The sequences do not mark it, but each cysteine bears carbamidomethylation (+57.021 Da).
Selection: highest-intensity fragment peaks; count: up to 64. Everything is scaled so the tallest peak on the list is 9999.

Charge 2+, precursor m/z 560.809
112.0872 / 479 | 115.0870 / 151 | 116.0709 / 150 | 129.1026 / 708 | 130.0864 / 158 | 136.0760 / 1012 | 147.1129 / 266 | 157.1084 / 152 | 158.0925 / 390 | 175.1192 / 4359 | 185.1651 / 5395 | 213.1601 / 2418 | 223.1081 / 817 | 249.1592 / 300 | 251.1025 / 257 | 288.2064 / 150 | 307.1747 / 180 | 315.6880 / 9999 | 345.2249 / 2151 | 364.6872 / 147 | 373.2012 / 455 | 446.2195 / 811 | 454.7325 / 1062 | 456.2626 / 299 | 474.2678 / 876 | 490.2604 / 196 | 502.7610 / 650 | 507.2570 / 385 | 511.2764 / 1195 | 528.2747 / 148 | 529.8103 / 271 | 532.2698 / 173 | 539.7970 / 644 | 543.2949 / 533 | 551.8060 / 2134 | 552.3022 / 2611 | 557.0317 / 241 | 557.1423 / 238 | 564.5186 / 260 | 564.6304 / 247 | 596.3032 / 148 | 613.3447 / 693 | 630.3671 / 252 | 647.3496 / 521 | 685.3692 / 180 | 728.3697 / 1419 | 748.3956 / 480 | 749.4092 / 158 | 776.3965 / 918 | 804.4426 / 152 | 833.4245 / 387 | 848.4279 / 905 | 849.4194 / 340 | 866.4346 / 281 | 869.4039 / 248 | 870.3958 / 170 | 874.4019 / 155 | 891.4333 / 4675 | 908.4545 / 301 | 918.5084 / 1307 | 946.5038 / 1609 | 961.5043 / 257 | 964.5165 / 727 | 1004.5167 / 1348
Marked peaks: 175.12 -> y1 +R | 288.21 -> y2 +L | 345.22 -> y3 +G | 474.27 -> y4 +E | 630.37 -> y5 +R | 315.69 -> y5²⁺ | 373.20 -> y6²⁺ +D | 908.45 -> y7 +Y | 454.73 -> y7²⁺ | 511.28 -> y8²⁺ +L | 213.16 -> b2 +VL | 647.35 -> b5 +YDR | 776.40 -> b6 +E | 833.42 -> b7 +G | 946.50 -> b8 +L | 157.11 -> y1-H2O | 158.09 -> y1-NH3 | 456.26 -> y4-H2O | 613.34 -> y5-NH3 | 307.17 -> y5-NH3²⁺ | 728.37 -> y6-NH3 | 364.69 -> y6-NH3²⁺ | 891.43 -> y7-NH3 | 446.22 -> y7-NH3²⁺ | 1004.52 -> y8-NH3 | 502.76 -> y8-NH3²⁺ | 185.17 -> a2 | 748.40 -> a6 | 918.51 -> a8 | 551.81 -> precursor-H2O²⁺ | 552.30 -> precursor-NH3²⁺ | 112.09 -> imm. R-NH3 | 136.08 -> imm. Y
Best hit: VLYDREGLR
Match confidence: 99%
Not ruled out: none close
Modifications: none | Molecular formula: C49H81N15O15 | Calculated mass: 1119.6037 Da | Neutral mass: 1119.603 Da | Order not fixed by the main ion series: none

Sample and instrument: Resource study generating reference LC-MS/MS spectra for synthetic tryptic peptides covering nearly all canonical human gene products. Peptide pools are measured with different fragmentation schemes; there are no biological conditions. Sample details: run type: standard. The data were collected using HCD fragmentation. The peptides are synthetic standards.